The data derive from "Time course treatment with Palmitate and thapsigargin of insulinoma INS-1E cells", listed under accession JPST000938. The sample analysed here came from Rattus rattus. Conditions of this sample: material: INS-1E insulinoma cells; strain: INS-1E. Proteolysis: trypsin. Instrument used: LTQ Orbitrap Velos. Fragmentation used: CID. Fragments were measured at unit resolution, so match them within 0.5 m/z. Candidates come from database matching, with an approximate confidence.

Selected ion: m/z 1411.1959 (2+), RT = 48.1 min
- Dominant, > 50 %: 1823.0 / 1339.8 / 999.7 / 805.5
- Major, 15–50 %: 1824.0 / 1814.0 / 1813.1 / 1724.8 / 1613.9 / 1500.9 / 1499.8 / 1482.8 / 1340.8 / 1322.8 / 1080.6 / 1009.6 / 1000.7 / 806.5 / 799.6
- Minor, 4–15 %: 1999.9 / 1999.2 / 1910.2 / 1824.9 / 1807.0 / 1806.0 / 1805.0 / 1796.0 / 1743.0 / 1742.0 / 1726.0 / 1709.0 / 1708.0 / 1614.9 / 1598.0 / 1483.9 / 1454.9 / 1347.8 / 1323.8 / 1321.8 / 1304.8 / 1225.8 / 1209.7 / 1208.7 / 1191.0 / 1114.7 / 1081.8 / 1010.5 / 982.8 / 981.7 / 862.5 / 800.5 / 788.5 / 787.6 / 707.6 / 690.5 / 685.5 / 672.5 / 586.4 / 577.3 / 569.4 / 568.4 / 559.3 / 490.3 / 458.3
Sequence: [iTRAQ8plex]-ANSLDGFAQNC[Carbamidomethyl]PQDSINVQPVSR (very strong)
Formula: C111[13C]7H189N36[15N]O41S; Calculated monoisotopic mass: 2820.3768 Da; Mass error: +0.2 ppm; Matched intensity: 94%; Cleavages seen: 16 of 22; Residues whose order the peaks leave open: A1-N2, P12-Q13, S15-I16, P20-R23
What each peak is: 458.3 -> y4; 586.4 -> y5; 685.5 -> y6; 799.6 -> y7; 999.7 -> y9; 1114.7 -> y10; 1339.8 -> y12; 1499.8 -> y13; 1613.9 -> y14; 1742.0 -> y15; 1813.1 -> y16; 490.3 -> b2; 577.3 -> b3; 690.5 -> b4; 805.5 -> b5; 862.5 -> b6; 1009.6 -> b7; 1080.6 -> b8; 1208.7 -> b9; 1322.8 -> b10; 1482.8 -> b11; 1708.0 -> b13; 1823.0 -> b14; 568.4 -> y5-H2O; 569.4 -> y5-NH3; 1225.8 -> y11-NH3; 1321.8 -> y12-H2O; 1724.8 -> y15-NH3; 1796.0 -> y16-NH3; 1999.2 -> y18-H2O; 559.3 -> b3-H2O; 672.5 -> b4-H2O; 787.6 -> b5-H2O; 788.5 -> b5-NH3; 1304.8 -> b10-H2O; 1805.0 -> b14-H2O; 1806.0 -> b14-NH3; 981.7 -> a7 or y9-H2O; 800.5 -> y7 isotope; 806.5 -> b5 isotope; 1000.7 -> y9 isotope; 1010.5 -> b7 isotope; 1081.8 -> b8 isotope; 1209.7 -> b9 isotope; 1323.8 -> b10 isotope; 1340.8 -> y12 isotope; 1483.9 -> b11 isotope; 1500.9 -> y13 isotope; 1614.9 -> y14 isotope; 1709.0 -> b13 isotope; 1743.0 -> y15 isotope; 1807.0 -> b14-NH3 isotope; 1814.0 -> y16 isotope; 1824.0 -> b14 isotope